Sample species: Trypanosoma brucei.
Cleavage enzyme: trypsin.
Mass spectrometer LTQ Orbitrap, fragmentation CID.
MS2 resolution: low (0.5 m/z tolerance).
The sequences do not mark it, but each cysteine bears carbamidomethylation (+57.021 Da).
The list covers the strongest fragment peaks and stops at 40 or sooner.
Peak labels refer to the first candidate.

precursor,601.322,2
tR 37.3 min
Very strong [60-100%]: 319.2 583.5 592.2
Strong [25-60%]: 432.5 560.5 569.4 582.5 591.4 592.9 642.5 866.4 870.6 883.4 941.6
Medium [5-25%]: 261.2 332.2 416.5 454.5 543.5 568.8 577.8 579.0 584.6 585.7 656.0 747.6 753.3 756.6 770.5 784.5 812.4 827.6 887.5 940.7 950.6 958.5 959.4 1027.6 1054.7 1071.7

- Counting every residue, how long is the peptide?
  11 amino acid residues.

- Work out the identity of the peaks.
  319.2	y3
432.5	y4
642.5	y6
756.6	y7
870.6	y8
941.6	y9
1054.7	y10
261.2	b2
332.2	b3
560.5	b5
770.5	b7
883.4	b8
940.7	b9
1027.6	b10
543.5	b5-NH3
592.2	precursor-H2O++

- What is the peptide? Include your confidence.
  M[+15.9949]LANNPIIGSR (confidence 0.99)

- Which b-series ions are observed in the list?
  b2, b3, b5, b7, b8, b9 and b10.

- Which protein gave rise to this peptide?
  Uncharacterized protein (Tb09.211.1390, Q38E16), residues 463 to 473.

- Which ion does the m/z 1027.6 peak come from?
  m/z 1027.6, ion b10, the first 10 residues (MLANNPIIGS), charge 1+.